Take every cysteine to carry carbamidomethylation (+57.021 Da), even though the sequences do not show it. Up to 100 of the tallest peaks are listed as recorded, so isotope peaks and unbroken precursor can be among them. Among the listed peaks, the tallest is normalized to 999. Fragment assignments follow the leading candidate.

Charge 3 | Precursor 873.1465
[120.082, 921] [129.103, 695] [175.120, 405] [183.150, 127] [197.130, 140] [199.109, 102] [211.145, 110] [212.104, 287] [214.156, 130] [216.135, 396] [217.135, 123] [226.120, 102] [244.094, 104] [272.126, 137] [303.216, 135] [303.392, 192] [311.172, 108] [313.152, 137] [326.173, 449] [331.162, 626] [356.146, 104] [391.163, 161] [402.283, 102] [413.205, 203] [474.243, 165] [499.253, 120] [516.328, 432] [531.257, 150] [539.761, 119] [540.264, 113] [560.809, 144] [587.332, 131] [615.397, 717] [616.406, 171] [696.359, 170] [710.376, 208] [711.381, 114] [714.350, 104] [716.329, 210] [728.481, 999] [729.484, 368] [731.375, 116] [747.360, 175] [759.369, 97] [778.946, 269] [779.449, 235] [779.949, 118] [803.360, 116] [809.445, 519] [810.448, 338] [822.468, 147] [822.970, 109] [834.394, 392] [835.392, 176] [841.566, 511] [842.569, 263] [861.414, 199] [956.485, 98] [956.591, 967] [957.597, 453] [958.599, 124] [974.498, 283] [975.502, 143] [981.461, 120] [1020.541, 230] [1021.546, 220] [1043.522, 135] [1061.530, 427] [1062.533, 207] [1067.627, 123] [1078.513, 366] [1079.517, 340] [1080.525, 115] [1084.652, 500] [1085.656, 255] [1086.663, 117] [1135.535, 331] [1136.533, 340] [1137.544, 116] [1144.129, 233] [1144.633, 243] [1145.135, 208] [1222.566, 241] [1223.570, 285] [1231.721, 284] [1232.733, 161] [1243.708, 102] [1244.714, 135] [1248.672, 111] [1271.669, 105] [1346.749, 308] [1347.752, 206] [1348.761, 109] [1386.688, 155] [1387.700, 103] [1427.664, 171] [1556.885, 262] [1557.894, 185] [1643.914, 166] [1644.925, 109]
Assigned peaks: 175.120 [y1] | 303.216 [y2] | 402.283 [y3] | 516.328 [y4] | 615.397 [y5] | 728.481 [y6] | 841.566 [y7] | 956.591 [y8] | 1084.652 [y9] | 1231.721 [y10] | 1346.749 [y11] | 1556.885 [y13] | 778.946 [y13 2+] | 1643.914 [y14] | 822.468 [y14 2+] | 1144.129 [y21 2+] | 216.135 [b2] | 331.162 [b3] | 499.253 [b5] | 714.350 [b8] | 861.414 [b9] | 974.498 [b10] | 1061.530 [b11] | 1271.669 [b13] | 1386.688 [b14] | 1067.627 [y9-NH3] | 199.109 [b2-NH3] | 313.152 [b3-H2O] | 956.485 [b10-H2O] | 1043.522 [b11-H2O] | 183.150 [int PL-CO] | 211.145 [int PL] | 226.120 [int PAG] | 244.094 [int QD] | 391.163 [int DFQ] | 413.205 [int SPLD] | 531.257 [int PAGTGF] | 716.329 [int PLDFQD] | 120.082 [imm F] | 616.406 [y5 isotope] | 729.484 [y6 isotope] | 779.449 [y13 2+ isotope] | 779.949 [y13 2+ 2nd isotope] | 822.970 [y14 2+ isotope] | 842.569 [y7 isotope] | 957.597 [y8 isotope] | 958.599 [y8 2nd isotope] | 975.502 [b10 isotope] | 1062.533 [b11 isotope] | 1085.656 [y9 isotope] | 1086.663 [y9 2nd isotope] | 1144.633 [y21 2+ isotope] | 1145.135 [y21 2+ 2nd isotope] | 1232.733 [y10 isotope] | 1347.752 [y11 isotope] | 1348.761 [y11 2nd isotope] | 1387.700 [b14 isotope] | 1557.894 [y13 isotope] | 1644.925 [y14 isotope]
First choice: SKDPAGTGFISPLDFQDIIVNVKR, probability 99%
Modified residues: none; Chemical formula: C118H189N31O36; Precursor error: +10.1 ppm; Backbone bonds with an ion: 18 of 23; Precursor neutral mass: 2616.418 Da; Order taken from the database: S1-K2, P4-A5, G6-G8, P12-L13
Probable co-eluting peptide: VPEEQLLPNVAGFSGPFSCLNNAR (3+, m/z 872.77): 197.130 [b2] | 326.173 [b3] | 474.243 [y4] | 587.332 [y5] | 696.359 [b6] | 747.360 [y6] | 809.445 [b7] | 834.394 [y7] | 981.461 [y8] | 1020.541 [b9] | 1078.513 [y9] | 1135.535 [y10] | 1222.566 [y11]

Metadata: Source organism: Drosophila melanogaster. Protease: trypsin. Spectra were acquired by HCD fragmentation.